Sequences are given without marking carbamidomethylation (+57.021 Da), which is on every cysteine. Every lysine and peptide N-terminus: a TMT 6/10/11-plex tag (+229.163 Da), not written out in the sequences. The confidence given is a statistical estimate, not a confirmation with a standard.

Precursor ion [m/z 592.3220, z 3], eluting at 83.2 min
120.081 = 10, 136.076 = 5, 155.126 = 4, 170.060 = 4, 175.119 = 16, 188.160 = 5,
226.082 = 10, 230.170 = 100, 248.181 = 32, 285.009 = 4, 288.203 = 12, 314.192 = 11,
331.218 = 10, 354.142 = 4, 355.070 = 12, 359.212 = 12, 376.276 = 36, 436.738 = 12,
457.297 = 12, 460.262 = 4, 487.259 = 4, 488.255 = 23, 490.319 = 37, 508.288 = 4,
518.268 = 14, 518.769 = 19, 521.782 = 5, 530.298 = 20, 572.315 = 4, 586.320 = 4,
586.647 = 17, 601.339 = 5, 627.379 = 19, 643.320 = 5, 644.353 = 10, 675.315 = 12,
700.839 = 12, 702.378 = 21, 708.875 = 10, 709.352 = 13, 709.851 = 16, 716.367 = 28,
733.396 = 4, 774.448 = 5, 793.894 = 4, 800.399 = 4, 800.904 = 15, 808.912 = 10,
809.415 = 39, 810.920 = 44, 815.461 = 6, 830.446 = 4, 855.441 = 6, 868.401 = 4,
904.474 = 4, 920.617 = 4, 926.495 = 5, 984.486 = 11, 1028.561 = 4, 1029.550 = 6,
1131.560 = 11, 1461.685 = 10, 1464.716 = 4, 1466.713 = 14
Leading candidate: EEIDREFHNK (99%)
Elemental formula: C72[13C]8H125N19[15N]2O24 | Monoisotopic mass: 1773.9415 Da | Explained intensity: 49% | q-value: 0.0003 | Protein: Protein LSM14 homolog A (LSM14A, Q8ND56) | Protein positions: 308-317 | Precursor neutral mass: 1773.944 Da
Fragment assignments: imm. F (120.081), cleaved tag (230.170), y(3)++ (314.192), a(1) (331.218), b(1) (359.212), y(1) (376.276), b(5)++ (436.738), a(2) (460.262), b(2) (488.255), y(2) (490.319), y(6)-NH3++ (521.782), y(6)++ (530.298), prec-H2O+++ (586.320), prec-NH3+++ (586.647), b(3) (601.339), y(3) (627.379), b(8)++ (643.320), y(8)++ (644.353), y(9)++ (708.875), b(4) (716.367), y(4) (774.448), b(5)-NH3 (855.441), b(6)-NH3 (984.486), b(7)-NH3 (1131.560)

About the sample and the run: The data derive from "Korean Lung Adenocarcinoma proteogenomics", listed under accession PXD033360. The sample was sourced from Homo sapiens. Experimental condition: material: lung tissue; clinical group: never-smoker lung adenocarcinoma without EGFR or ALK alteration; extract: tryptic peptides, high-pH reversed-phase fraction, global proteome; fraction: 12. The protease used was trypsin. Tandem mass spectra were obtained on Q Exactive by means of HCD fragmentation.